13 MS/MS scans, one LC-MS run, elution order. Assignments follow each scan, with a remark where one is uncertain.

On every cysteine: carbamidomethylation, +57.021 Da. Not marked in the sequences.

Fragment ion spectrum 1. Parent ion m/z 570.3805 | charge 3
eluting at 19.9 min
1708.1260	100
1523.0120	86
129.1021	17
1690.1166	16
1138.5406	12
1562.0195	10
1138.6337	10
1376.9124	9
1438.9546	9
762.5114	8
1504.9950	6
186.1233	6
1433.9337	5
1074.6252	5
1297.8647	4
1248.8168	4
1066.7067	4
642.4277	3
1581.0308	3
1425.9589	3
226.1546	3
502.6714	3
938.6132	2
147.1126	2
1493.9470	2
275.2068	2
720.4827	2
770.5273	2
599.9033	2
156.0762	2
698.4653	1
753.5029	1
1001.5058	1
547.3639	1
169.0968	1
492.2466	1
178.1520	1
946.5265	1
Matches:
1. AAKPKAAKAKKAAAKKK | leaning, 75%
2. KAAKPKAAKAKKAAAKK | doubtful, 15%
Different peptides fit this precursor.
Labelled peaks for the first candidate: 129.10 = y1-H2O | 147.11 = y1 | 275.21 = y2 | 547.36 = b11++ | 1438.95 = y14

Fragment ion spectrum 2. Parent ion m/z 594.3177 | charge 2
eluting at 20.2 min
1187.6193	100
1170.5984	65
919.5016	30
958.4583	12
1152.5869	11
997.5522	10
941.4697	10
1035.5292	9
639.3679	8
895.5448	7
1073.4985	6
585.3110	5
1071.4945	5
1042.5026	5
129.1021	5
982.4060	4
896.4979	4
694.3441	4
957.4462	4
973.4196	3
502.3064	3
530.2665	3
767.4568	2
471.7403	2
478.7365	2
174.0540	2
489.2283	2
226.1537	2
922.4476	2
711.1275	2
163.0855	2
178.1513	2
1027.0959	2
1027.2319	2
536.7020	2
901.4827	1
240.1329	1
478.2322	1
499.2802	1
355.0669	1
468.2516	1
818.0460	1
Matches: not identified

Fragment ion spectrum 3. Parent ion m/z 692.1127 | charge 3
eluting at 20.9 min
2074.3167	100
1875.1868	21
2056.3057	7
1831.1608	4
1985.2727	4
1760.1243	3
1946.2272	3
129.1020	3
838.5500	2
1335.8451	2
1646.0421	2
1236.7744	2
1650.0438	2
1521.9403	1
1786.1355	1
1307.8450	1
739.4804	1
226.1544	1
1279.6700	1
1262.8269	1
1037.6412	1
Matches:
1. KKATKSPAKPKAVKPKAAKP | fairly confident, 90%
Cleavages seen: 9 of 19
Labelled peaks: 129.10 = b2++ | 226.15 = y2-H2O | 739.48 = y7 | 838.55 = y8 | 1037.64 = b10 | 1236.77 = b12 | 1262.83 = y12 | 1307.85 = a13 | 1335.85 = b13 | 1646.04 = y16 | 1760.12 = b17 | 1831.16 = b18 | 1946.23 = y19 | 2074.32 = precursor

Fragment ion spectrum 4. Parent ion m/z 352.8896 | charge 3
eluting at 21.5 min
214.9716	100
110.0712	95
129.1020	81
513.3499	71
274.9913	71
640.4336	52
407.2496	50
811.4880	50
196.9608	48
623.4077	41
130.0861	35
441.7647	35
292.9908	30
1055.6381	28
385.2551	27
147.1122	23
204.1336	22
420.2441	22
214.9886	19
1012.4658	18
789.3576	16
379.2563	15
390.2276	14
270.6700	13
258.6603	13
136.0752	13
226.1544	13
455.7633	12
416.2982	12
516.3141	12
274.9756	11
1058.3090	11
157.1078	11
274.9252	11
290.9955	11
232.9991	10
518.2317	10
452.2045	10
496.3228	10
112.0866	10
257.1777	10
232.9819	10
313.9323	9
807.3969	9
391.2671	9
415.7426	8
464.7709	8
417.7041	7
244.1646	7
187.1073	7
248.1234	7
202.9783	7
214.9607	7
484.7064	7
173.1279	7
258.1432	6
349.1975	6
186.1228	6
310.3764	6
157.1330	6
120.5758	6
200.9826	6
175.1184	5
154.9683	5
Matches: no confident match

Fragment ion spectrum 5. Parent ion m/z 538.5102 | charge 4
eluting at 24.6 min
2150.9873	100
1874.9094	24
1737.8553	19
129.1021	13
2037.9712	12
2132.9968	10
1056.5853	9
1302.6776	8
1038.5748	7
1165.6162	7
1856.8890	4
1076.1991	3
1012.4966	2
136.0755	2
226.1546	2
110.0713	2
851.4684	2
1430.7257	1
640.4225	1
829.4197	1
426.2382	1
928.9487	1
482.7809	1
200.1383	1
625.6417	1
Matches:
1. (+42.01)-AYHSGYGAHGSKHRARAAPD | fairly confident, 90%
Cleavages seen: 6 of 19
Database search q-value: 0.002
Labelled peaks: 110.07 = H immonium | 136.08 = Y immonium | 625.64 = y18+++ | 928.95 = y18-H2O++ | 1165.62 = y11 | 1302.68 = y12 | 1430.73 = y14 | 1737.86 = y17 | 1856.89 = y18-H2O | 1874.91 = y18 | 2037.97 = y19

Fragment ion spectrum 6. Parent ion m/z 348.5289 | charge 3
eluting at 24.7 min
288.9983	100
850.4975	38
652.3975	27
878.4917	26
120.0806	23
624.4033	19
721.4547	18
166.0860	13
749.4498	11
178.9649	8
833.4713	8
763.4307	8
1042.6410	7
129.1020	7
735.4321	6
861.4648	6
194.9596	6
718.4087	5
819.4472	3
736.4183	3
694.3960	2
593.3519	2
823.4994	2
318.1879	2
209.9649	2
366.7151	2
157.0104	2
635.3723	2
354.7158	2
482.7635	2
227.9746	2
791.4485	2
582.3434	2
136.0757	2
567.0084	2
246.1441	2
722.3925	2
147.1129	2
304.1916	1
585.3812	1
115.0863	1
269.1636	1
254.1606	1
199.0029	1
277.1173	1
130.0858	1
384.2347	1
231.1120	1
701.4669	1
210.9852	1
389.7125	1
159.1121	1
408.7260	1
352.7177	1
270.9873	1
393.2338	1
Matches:
1. RPRKGGPEF | confident, 98%
Cleavages seen: 4 of 8
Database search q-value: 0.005
Labelled peaks: 120.08 = F immonium | 166.09 = y1 | 254.16 = b2 | 277.12 = y2-H2O | 318.19 = b6-NH3++ | 366.72 = b7-NH3++ | 393.23 = b3-NH3 | 593.35 = int PRKGGP | 624.40 = a6 | 635.37 = b6-NH3 | 652.40 = b6 | 721.45 = a7 | 749.45 = b7 | 850.50 = a8 | 861.46 = b8-NH3 | 878.49 = b8

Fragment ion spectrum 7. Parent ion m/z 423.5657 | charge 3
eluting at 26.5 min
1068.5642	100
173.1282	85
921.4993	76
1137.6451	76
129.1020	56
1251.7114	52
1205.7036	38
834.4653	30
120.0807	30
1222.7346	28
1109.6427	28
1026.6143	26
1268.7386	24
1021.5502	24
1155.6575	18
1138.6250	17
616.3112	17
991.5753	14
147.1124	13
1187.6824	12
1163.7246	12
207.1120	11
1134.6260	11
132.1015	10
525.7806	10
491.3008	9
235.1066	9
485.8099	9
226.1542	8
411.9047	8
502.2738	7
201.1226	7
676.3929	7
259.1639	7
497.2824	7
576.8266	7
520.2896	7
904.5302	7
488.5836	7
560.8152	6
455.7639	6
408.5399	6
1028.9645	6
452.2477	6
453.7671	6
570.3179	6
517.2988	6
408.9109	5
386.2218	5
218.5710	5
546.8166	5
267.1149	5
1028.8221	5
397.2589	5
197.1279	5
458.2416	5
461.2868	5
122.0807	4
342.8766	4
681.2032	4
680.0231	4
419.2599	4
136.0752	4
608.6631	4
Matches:
1. SIFSGTEKGSKK | fairly confident, 95%
Cleavages seen: 6 of 11
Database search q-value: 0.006
Labelled peaks: 120.08 = F immonium | 129.10 = y1-H2O | 147.11 = y1 | 173.13 = a2 | 201.12 = b2 | 419.26 = y4 | 452.25 = y9-H2O++ | 525.78 = y10-H2O++ | 676.39 = y6 | 834.47 = y8 | 921.50 = y9 | 1068.56 = y10

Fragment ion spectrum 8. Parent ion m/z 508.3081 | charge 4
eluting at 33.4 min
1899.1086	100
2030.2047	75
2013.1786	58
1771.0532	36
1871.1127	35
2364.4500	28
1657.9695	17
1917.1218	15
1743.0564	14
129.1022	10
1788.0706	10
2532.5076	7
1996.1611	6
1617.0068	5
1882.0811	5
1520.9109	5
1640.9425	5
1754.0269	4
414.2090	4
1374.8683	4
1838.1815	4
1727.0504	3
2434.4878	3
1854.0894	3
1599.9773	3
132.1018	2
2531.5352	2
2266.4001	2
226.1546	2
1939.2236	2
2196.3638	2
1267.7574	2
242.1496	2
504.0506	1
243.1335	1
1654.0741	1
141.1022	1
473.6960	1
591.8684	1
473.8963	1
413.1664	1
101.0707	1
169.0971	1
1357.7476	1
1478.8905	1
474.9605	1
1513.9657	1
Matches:
1. AARDNKKTRIIPRHLQL | fairly confident, 90%
Cleavages seen: 7 of 16
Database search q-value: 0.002
Labelled peaks: 101.07 = Q immonium | 132.10 = y1 | 242.15 = y2-H2O | 243.13 = y2-NH3 | 414.21 = b4 | 504.05 = precursor-NH3++++ | 1267.76 = b11 | 1374.87 = y11 | 1520.91 = b13 | 1599.98 = y13-NH3 | 1617.01 = y13 | 1640.94 = b14-NH3 | 1657.97 = b14 | 1743.06 = a15 | 1754.03 = b15-NH3 | 1771.05 = b15 | 1871.11 = y15-NH3 | 1882.08 = b16-NH3 | 1899.11 = b16 | 2030.20 = precursor

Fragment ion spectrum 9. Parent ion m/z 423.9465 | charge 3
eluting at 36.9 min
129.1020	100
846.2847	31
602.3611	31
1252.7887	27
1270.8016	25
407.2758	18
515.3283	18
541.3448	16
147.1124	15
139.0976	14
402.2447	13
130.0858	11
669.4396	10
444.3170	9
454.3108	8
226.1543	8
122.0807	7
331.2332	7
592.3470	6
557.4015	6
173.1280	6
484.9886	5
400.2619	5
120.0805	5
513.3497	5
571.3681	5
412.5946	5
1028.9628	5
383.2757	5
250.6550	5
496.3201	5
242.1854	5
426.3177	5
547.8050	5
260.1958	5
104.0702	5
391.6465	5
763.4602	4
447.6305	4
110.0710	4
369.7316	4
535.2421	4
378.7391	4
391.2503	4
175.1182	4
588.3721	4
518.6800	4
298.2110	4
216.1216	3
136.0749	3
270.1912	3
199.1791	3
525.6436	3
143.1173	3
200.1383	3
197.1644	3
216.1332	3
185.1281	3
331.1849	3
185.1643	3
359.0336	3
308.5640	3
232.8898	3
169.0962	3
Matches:
1. KLKQSQLLALK | fairly confident, 90%
Cleavages seen: 7 of 10
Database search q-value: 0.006
Labelled peaks: 129.10 = y1-H2O | 130.09 = y1-NH3 | 147.11 = y1 | 242.19 = b2 | 260.20 = y2 | 331.23 = y3 | 444.32 = y4 | 557.40 = y5 | 571.37 = y10++

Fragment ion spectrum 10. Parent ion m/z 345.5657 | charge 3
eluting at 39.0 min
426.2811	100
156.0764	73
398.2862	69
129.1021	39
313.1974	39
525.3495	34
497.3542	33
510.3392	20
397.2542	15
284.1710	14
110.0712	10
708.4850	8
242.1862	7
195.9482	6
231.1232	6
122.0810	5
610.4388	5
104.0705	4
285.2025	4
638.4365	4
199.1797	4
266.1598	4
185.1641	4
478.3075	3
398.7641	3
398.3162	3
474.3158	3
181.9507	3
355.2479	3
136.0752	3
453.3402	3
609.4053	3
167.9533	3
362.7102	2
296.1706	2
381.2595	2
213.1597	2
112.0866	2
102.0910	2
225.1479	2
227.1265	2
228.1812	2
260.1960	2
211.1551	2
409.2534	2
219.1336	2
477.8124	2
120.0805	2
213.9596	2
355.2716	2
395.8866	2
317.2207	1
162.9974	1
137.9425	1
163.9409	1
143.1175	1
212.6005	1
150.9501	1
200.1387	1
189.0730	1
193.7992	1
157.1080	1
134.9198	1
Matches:
1. RVGLVLLKH | confident, 99%
Cleavages seen: 6 of 8
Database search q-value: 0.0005
Labelled peaks: 110.07 = H immonium | 112.09 = R-NH3 immonium | 120.08 = b2-NH3++ | 156.08 = y1 | 185.16 = int LV-CO | 213.16 = int LV | 228.18 = a2 | 242.19 = int LK | 266.16 = y2-H2O | 284.17 = y2 | 285.20 = a3 | 296.17 = b3-NH3 | 313.20 = b3 | 355.27 = int LLK | 397.25 = y3 | 398.29 = a4 | 409.25 = b4-NH3 | 426.28 = b4 | 497.35 = a5 | 510.34 = y4 | 525.35 = b5 | 609.41 = y5 | 610.44 = a6 | 638.44 = b6

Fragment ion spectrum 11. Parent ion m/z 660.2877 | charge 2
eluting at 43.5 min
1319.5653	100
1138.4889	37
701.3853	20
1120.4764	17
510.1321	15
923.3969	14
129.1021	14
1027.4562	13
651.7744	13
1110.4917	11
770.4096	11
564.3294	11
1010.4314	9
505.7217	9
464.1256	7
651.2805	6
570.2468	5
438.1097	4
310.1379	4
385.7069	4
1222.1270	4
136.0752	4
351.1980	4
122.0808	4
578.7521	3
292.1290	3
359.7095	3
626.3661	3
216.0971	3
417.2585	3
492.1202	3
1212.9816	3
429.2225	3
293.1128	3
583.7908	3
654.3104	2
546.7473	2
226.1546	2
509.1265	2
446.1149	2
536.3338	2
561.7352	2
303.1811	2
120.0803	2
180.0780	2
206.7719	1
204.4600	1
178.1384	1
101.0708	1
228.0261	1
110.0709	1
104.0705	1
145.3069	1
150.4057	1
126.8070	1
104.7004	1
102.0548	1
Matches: no reliable match

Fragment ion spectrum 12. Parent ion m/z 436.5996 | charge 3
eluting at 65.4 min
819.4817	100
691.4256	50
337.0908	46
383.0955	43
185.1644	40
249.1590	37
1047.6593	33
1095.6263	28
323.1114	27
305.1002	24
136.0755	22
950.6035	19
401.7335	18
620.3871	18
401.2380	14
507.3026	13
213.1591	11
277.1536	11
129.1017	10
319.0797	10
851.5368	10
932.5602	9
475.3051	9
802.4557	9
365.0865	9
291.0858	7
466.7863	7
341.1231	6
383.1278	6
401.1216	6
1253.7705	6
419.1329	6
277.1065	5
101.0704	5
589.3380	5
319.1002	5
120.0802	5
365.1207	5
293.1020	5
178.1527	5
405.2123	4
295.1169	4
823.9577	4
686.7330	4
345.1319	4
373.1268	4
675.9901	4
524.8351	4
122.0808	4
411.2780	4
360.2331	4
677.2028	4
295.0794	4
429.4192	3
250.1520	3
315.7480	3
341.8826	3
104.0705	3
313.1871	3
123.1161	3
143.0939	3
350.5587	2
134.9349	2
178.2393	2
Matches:
1. VIYIQAIFRGK | confident, 99%
Cleavages seen: 7 of 10
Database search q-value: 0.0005
Labelled peaks: 101.07 = Q immonium | 120.08 = F immonium | 129.10 = y1-H2O | 136.08 = Y immonium | 185.16 = a2 | 213.16 = b2 | 249.16 = int IY-CO | 277.15 = int IY | 313.19 = int IQA | 360.23 = y3 | 401.73 = y7-NH3++ | 405.21 = int YIQ | 466.79 = y8++ | 507.30 = y4 | 620.39 = y5 | 691.43 = y6 | 802.46 = y7-NH3 | 819.48 = y7 | 932.56 = y8 | 1095.63 = y9

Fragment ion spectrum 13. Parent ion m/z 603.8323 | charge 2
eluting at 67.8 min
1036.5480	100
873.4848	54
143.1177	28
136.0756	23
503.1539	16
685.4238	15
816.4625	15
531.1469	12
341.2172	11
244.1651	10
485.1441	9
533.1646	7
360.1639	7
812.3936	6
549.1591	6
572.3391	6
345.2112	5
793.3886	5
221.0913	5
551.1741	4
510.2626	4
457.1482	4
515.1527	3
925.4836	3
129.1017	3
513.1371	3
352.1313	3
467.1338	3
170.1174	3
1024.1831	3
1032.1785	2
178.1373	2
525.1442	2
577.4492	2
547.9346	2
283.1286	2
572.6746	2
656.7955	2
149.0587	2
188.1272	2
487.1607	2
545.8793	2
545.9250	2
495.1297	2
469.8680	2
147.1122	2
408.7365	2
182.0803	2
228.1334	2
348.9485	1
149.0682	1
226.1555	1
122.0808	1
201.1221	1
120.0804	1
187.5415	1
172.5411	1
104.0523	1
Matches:
1. AVYGMLNLTPK | confident, 99%
Cleavages seen: 8 of 10
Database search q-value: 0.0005
Labelled peaks: 104.05 = M immonium | 129.10 = y1-H2O | 136.08 = Y immonium | 143.12 = a2 | 147.11 = y1 | 221.09 = int YG | 226.16 = y2-H2O | 228.13 = int LN | 244.17 = y2 | 341.22 = int LNL | 345.21 = y3 | 352.13 = int YGM | 408.74 = y7++ | 510.26 = y9-NH3++ | 572.34 = y5 | 685.42 = y6 | 816.46 = y7 | 873.48 = y8 | 1036.55 = y9

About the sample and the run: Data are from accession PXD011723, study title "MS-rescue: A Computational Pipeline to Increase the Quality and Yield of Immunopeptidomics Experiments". This one is from Homo sapiens. Immunopeptidomics of the Jurkat T-cell leukemia line, in which HLA class I peptides were isolated after cell lysis with different detergents at concentrations above or below their critical micelle concentration. The data serve to test a computational pipeline that refines peptide-spectrum assignment using the HLA allele binding specificities of the cell line. Experimental condition: strain: Jurkat; material: cells; health: T-cell acute lymphoblastic leukemia; treatment: lysis with sodium deoxycholate; dose: 0.25% (w/v); extract: HLA class I immunoprecipitation (W6/32); fraction: pooled odd fractions. Enzyme: none (no digestion step). Measurements were performed with Orbitrap Fusion Lumos as the instrument.